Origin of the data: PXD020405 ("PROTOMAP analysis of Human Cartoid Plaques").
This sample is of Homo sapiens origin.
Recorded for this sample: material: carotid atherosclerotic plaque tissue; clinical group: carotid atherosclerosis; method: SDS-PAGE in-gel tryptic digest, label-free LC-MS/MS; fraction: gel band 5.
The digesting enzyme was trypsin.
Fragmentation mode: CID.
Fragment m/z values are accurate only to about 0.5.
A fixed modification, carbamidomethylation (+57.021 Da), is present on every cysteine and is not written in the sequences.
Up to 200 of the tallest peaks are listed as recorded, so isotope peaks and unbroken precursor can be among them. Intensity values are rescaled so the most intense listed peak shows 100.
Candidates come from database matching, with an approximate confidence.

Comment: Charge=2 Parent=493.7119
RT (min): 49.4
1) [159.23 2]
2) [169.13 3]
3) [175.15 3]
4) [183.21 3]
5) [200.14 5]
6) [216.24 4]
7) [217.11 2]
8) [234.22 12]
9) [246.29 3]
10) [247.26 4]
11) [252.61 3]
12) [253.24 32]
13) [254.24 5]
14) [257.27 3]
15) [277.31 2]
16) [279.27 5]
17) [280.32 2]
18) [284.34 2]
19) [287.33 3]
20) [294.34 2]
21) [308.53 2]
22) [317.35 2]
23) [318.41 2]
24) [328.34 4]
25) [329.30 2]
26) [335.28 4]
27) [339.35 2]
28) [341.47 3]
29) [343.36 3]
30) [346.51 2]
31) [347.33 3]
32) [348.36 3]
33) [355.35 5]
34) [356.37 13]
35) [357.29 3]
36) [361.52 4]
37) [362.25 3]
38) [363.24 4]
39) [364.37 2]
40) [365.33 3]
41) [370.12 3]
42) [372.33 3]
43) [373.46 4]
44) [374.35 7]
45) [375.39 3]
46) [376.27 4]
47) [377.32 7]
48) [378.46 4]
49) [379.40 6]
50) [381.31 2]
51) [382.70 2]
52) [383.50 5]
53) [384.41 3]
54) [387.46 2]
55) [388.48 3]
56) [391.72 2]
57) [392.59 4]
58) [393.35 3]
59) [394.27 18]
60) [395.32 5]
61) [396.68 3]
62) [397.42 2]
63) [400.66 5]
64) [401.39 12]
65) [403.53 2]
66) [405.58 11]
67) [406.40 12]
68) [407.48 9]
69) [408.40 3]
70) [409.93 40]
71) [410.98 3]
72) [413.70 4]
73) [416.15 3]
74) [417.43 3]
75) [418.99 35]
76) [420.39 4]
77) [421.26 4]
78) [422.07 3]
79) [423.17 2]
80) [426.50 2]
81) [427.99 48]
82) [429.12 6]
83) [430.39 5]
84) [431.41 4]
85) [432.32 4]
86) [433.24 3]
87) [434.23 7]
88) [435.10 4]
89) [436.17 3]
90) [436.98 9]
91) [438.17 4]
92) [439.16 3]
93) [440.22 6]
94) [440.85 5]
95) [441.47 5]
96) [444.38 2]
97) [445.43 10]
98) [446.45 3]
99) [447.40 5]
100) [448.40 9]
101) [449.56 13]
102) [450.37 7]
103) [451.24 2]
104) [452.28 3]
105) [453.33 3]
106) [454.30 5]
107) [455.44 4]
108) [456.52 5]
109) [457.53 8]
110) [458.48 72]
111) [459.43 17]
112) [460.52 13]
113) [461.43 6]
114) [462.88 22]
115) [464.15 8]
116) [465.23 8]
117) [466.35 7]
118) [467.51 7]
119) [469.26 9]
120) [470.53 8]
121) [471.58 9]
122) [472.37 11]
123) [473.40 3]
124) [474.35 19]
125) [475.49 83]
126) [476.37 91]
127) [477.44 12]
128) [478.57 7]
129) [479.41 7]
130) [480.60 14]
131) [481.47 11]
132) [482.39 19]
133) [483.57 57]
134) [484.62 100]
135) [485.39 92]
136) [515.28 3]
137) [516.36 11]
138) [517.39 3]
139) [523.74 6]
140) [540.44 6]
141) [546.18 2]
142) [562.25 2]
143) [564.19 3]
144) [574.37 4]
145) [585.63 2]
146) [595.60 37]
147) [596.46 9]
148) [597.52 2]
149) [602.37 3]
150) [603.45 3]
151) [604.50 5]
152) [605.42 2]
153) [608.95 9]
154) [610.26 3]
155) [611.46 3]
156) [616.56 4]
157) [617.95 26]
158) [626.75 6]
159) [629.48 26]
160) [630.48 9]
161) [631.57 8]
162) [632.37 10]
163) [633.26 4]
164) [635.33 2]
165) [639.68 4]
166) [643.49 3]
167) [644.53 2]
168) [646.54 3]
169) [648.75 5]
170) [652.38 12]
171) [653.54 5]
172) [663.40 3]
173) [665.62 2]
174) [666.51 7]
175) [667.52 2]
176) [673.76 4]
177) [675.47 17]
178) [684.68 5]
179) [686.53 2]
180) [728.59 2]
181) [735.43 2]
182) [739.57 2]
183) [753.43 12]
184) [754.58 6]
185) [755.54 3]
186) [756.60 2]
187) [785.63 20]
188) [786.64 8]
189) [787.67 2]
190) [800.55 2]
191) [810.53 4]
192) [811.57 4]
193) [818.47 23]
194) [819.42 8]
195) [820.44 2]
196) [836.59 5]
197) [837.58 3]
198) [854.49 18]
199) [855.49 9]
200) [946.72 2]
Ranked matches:
* APWCHTTN, almost certain, 99%
Monoisotopic mass: 985.4076 Da | Intensity explained: 23% | Backbone bonds with an ion: 7 of 7 | Species: Homo sapiens | Observed mass: 985.409 Da
Annotated peaks: 234.22 y_2 +TN, 472.37 y_4 +HT, 632.37 y_5 +C, 818.47 y_6 +W, 409.93 y_6++, 458.48 y_7++ +P, 169.13 b_2 +AP, 515.28 b_4 +WC, 652.38 b_5 +H, 753.43 b_6 +T, 854.49 b_7 +T, 427.99 b_7++, 484.62 prec-H2O++, 473.40 y_4 iso1, 633.26 y_5 iso1, 653.54 b_5 iso1, 754.58 b_6 iso1, 819.42 y_6 iso1, 855.49 b_7 iso1